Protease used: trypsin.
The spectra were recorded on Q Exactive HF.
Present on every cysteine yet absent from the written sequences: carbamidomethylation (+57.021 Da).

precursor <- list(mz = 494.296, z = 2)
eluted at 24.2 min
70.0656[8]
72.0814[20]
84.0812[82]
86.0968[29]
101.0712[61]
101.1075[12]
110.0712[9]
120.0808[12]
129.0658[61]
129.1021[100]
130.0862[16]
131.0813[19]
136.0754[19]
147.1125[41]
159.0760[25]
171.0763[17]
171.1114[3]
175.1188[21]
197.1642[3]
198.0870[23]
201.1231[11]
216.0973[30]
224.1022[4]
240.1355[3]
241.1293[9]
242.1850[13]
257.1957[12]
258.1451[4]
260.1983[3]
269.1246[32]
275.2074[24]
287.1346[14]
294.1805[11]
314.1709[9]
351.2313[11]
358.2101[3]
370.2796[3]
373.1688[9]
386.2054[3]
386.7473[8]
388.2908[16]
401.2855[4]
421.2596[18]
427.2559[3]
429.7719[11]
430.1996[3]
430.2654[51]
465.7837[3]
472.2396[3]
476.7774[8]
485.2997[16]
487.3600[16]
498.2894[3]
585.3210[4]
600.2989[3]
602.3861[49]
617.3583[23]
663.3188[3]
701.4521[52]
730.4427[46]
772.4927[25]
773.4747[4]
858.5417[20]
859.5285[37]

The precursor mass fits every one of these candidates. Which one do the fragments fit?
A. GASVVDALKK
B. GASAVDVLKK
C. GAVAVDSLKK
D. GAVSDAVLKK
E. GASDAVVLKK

B
Count of matched b and y ions: 11 for A, 17 for B, 8 for C, 10 for D and 12 for E.

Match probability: 0.99
Ions assigned: 129.10 = y1-H2O+, 84.08 = immonium K-NH3, 129.07 = b2+, 101.07 = a2+, 701.45 = y6+, 430.27 = y8++, 602.39 = y5+, 147.11 = y1+, 859.53 = y8+, 269.12 = b4-H2O+, 216.10 = b3+, 86.10 = immonium L/I, 772.49 = y7+, 159.08 = int AS, 275.21 = y2+, 198.09 = b3-H2O+, 72.08 = immonium V, 131.08 = int AS-CO, 421.26 = y8-H2O++, 487.36 = y4+, 130.09 = y1-NH3+, 388.29 = y3+, 287.13 = b4+, 242.19 = int LK, 101.11 = immonium K, 257.20 = y2-H2O+, 351.23 = y6++, 373.17 = int SAVD, 314.17 = int VDV, 386.75 = y7++, 258.15 = int SAV, 386.21 = b5+, 427.26 = int VDVL, 600.30 = b7+, 358.21 = a5+, 370.28 = y3-H2O+, 240.14 = int SAV-H2O, 465.78 = y9++, 171.11 = int AV